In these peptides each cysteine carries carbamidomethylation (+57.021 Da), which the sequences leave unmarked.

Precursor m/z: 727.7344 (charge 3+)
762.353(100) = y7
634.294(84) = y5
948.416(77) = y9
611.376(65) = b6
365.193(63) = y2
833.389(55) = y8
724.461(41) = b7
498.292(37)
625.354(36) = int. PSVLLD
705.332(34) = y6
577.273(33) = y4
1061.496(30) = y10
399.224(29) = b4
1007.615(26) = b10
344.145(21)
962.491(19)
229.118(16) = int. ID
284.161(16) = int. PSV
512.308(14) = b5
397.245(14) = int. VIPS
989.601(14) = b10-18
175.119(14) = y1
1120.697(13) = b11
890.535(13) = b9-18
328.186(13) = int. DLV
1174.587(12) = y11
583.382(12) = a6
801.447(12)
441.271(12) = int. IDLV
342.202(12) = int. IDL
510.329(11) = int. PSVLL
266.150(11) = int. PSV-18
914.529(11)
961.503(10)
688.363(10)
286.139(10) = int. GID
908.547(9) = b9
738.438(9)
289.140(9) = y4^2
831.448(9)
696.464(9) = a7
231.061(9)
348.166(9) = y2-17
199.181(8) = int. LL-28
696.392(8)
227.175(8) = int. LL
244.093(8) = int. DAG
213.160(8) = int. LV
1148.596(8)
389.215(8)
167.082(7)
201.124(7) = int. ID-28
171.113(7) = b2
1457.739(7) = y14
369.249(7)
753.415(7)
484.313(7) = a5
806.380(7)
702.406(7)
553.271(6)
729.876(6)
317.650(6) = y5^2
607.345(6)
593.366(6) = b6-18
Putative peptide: IGIDLVIPSVLLDAGAGPDW[+3.9949]R - probable, 90%
Precursor error: -1.3 ppm
Explained intensity: 82%
Backbone bonds with an ion: 16 of 20
Species: Cupriavidus necator

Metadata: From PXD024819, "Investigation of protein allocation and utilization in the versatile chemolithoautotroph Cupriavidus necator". The sample material stems from Cupriavidus necator H16. Recorded for this sample: strain: H16 (DSM 428); genome: GCA_000009285.2; material: whole cells; setting: chemostat steady state; medium: minimal medium, ammonium limitation (fructose carbon source); dilution rate: 0.25 per hour. Cleaved with trypsin. MS instrument: Q Exactive HF | fragmentation: HCD.